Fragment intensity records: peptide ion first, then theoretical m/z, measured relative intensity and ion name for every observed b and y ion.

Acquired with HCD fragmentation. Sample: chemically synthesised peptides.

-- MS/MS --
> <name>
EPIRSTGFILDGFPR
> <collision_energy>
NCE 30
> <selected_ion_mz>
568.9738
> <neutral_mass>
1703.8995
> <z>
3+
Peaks
175.1190 30 y1
272.1717 100 y2
352.6899 50 y6²⁺
419.2401 40 y3
444.7323 30 b8²⁺
476.2616 669 y4
591.2885 999 y5
704.3726 789 y6
741.3890 40 b7
817.4567 120 y7
888.4574 280 b8
1001.5414 170 b9

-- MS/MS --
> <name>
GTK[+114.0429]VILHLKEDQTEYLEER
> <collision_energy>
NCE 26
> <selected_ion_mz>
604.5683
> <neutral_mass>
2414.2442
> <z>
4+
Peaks
159.0764 40 b2
175.1190 40 y1
273.6477 70 y4²⁺
304.1616 160 y2
355.1794 150 y5²⁺
401.2143 60 b3
432.2585 20 b7²⁺
433.2041 450 y3
450.2576 30 b11³⁺
470.2245 30 y7²⁺
488.8005 10 b8²⁺
492.9438 30 b12³⁺
500.2827 60 b4
526.6264 90 b13³⁺
534.2538 10 y8²⁺
546.2882 609 y4
569.6406 230 b14³⁺
601.6355 20 y14³⁺
613.3668 50 b5
617.3693 10 b10²⁺
623.9950 60 b15³⁺
639.3302 20 y15³⁺
672.3530 60 y16³⁺
674.8828 90 b11²⁺
709.3515 999 y5
720.3361 20 y11²⁺
726.4509 40 b6
738.9121 130 b12²⁺
747.7181 30 b18³⁺
753.0656 120 y17³⁺
776.8781 50 y12²⁺
786.7482 20 y18³⁺
789.4359 130 b13²⁺
838.3941 250 y6
853.9572 350 b14²⁺
863.5098 10 b7
901.9496 30 y14²⁺
935.4889 120 b15²⁺
939.4418 80 y7
976.5938 20 b8
992.0309 10 b16²⁺
1067.5004 10 y8

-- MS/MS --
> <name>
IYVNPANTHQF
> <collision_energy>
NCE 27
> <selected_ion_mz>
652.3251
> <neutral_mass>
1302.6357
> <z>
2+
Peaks
166.0863 70 y1
277.1547 939 b2
294.1448 50 y2
376.2231 160 b3
407.6957 200 y7²⁺
431.2037 90 y3
464.7172 80 y8²⁺
490.2660 90 b4
505.7563 30 b9²⁺
514.2514 30 y9²⁺
532.2514 60 y4
569.7856 40 b10²⁺
595.7831 20 y10²⁺
646.2944 100 y5
717.3315 60 y6
814.3842 999 y7
928.4272 549 y8
1010.5054 70 b9
1027.4956 470 y9
1138.5640 10 b10
1190.5588 70 y10

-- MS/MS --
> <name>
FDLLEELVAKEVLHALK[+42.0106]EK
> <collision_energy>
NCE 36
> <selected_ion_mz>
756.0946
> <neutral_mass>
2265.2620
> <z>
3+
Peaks
147.1128 250 y1
263.1026 999 b2
276.1554 180 y2
376.1867 490 b3
446.2609 320 y3
559.3450 250 y4
618.8691 90 y10²⁺
630.3821 440 y5
654.3877 110 y11²⁺
703.9219 120 y12²⁺
760.4639 90 y13²⁺
767.4410 490 y6
824.9852 200 y14²⁺
880.5251 310 y7
889.5065 290 y15²⁺
979.5935 120 y8
1108.6361 320 y9
1236.7311 250 y10
1307.7682 380 y11

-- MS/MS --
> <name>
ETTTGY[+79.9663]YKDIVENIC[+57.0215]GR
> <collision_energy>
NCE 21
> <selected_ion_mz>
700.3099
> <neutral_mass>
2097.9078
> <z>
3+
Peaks
231.0975 110 b2
232.1404 130 y2
374.6740 130 y6²⁺
392.1711 430 y3
424.2082 360 y7²⁺
505.2551 230 y4
570.2183 230 b9²⁺
619.2980 609 y5
626.7603 400 b10²⁺
676.2945 390 b11²⁺
740.8158 190 b12²⁺
748.3406 999 y6
797.8373 140 b13²⁺
805.3577 240 y12²⁺
833.8684 999 y13²⁺
847.4091 509 y7
854.3793 160 b14²⁺
884.3922 460 y14²⁺
934.9161 480 y15²⁺
1139.4293 180 b9
1252.5133 220 b10
1351.5818 50 b11

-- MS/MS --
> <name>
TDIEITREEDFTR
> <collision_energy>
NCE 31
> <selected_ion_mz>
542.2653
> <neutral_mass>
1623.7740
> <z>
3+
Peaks
175.1190 100 y1
217.0819 300 b2
330.1660 40 b3
423.2350 210 y3
459.2086 30 b4
476.7278 40 y7²⁺
527.2516 200 y8²⁺
538.2620 40 y4
583.7936 519 y9²⁺
648.3149 999 y10²⁺
667.3046 20 y5
704.8570 979 y11²⁺
762.3704 340 y12²⁺
796.3472 30 y6